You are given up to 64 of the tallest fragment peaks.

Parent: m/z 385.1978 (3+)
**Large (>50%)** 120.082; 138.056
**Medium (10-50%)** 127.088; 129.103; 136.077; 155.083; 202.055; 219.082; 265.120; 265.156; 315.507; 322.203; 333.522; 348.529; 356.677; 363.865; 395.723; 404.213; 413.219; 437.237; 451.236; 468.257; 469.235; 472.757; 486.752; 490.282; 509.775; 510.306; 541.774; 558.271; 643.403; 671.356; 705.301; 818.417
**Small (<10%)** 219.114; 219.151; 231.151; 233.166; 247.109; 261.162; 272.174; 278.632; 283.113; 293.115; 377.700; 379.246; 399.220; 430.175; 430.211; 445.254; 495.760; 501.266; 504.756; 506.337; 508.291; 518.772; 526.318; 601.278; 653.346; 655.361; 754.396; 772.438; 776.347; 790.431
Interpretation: AM[Oxidation]YEHKIFV (confidence 99%)
Mods: oxidation on M2
Molecular formula: C54H80N12O14S
Mass error: +6.8 ppm
Share of listed intensity explained: 40%
Residues the ladder does not order: F8-V9
Annotation: 120.08 [immonium F] | 265.16 [y2] | 136.08 [immonium Y] | 155.08 [b2-CH4SO] | 363.87 [precursor-CH4SO³⁺] | 468.26 [y7²⁺] | 509.78 [y8-CH4SO²⁺] | 219.08 [b2] | 558.27 [internal-YEHK] | 541.77 [y8²⁺] | 643.40 [y5] | 322.20 [y5²⁺] | 430.18 [internal-YEH] | 506.34 [y4] | 508.29 [internal-EHKI] | 772.44 [y6] | 379.25 [internal-HKI] | 776.35 [b6] | 526.32 [internal-HKIF]

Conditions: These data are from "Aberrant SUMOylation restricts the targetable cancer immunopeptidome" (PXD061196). The sample originates from Homo sapiens. No enzymatic digestion preceded the measurement of these peptides. The mass spectrometer used was Q Exactive, with HCD as the fragmentation method.